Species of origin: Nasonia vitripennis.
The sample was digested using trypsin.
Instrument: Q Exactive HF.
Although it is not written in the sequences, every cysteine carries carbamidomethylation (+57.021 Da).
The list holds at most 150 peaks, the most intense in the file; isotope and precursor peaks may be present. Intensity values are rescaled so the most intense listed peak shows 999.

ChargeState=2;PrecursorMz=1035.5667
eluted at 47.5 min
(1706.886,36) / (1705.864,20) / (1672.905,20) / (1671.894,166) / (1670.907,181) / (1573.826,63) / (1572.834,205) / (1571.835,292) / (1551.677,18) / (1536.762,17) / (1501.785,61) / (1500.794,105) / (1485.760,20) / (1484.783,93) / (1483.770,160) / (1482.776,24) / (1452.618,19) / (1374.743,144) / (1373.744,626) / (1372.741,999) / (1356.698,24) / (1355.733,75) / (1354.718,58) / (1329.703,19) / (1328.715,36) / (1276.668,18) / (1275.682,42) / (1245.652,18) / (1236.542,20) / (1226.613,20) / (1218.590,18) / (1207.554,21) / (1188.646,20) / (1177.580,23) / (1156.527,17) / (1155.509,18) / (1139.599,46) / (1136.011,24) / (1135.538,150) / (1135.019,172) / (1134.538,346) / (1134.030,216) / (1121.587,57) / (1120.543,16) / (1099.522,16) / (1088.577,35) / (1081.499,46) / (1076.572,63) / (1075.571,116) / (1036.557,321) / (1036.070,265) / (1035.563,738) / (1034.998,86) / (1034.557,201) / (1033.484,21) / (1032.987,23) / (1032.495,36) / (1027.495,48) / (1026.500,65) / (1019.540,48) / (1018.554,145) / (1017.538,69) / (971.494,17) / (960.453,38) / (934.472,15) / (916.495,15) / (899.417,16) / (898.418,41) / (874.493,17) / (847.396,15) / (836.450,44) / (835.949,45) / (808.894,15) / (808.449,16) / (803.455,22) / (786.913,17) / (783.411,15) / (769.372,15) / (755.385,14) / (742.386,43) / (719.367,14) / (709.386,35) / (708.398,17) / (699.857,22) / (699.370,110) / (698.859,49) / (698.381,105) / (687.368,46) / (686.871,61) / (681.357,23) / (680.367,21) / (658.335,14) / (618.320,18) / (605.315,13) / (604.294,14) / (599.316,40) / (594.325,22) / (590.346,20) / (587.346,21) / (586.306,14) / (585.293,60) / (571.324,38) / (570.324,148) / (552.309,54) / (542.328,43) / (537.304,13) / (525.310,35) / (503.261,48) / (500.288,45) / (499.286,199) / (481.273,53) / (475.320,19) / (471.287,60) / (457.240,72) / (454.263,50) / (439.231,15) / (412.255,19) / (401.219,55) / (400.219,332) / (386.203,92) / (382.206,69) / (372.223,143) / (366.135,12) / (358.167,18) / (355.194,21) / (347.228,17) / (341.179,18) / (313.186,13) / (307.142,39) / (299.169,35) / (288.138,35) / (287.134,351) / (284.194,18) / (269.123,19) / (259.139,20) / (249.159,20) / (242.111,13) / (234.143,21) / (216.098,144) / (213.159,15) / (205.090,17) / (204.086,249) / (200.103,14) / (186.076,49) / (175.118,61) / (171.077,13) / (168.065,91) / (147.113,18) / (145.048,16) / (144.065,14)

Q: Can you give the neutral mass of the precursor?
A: The neutral mass is 2069.119 Da, from (m/z − 1.00728) × 2.

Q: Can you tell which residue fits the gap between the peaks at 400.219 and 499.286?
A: Between the peaks lies a gap of 99.067, matching valine (V), for which the residue mass is 99.068.

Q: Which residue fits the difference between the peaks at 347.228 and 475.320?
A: Gap 128.092: lysine (K), residue mass 128.095.

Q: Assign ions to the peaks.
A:
y13	1372.74
parent 2+	1035.56
y13 isotope	1373.74
b4	287.13
b5	400.22
y15	1571.84
parent 2+ isotope	1036.07
y15 isotope	1572.83
b6	499.29
y16	1670.91
y14-NH3	1483.77
b7	570.32
b3	216.10
y13 2nd isotope	1374.74
a5	372.22
y10	1075.57
y14	1500.79
b8	698.38
y14-NH3 isotope	1484.78
internal ISNA	386.20
y13-NH3	1355.73
internal NVDK	457.24
b5-H2O	382.21
y15 2nd isotope	1573.83
y10 isotope	1076.57
y14 isotope	1501.79
y13 2+	686.87
y13-H2O	1354.72
b5 isotope	401.22
b7-H2O	552.31
b6-H2O	481.27
y13 2+ isotope	687.37
y16 2+	835.95
b6 isotope	500.29
y16 2+ isotope	836.45
y14-NH3 2+	742.39
a7	542.33
y12	1275.68
b7 isotope	571.32
b18-NH3	1706.89
internal VAQ	299.17
b4 isotope	288.14
y14-H2O	1482.78
b8-NH3	681.36
y7	803.46
y2	234.14
b8-H2O	680.37
y5	590.35
b18-H2O	1705.86
y11	1188.65
a4	259.14
b4-H2O	269.12
y4	475.32
internal IVAQ	412.26
y1	147.11
internal AIV	284.19
y8	874.49
y3	347.23
internal IV	213.16
internal AQ	200.10
internal GAAI	313.19

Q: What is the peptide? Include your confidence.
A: SGAAIVAQPSISNANVDKLSK (0.99)

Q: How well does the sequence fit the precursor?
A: Compared with the calculated m/z (1035.5631), the error amounts to +3.5 ppm.

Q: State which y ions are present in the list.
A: y1, y2, y3, y4, y5, y7, y8, y10, y11, y12, y13, y14, y15 and y16.

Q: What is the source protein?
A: ER membrane protein complex subunit 10 (100121020, A0A7M7LM59), residues 58 to 78.

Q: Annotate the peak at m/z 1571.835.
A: The ion at m/z 1571.835 is y15, corresponding to the last 15 residues (AQPSISNANVDKLSK), charge 1+.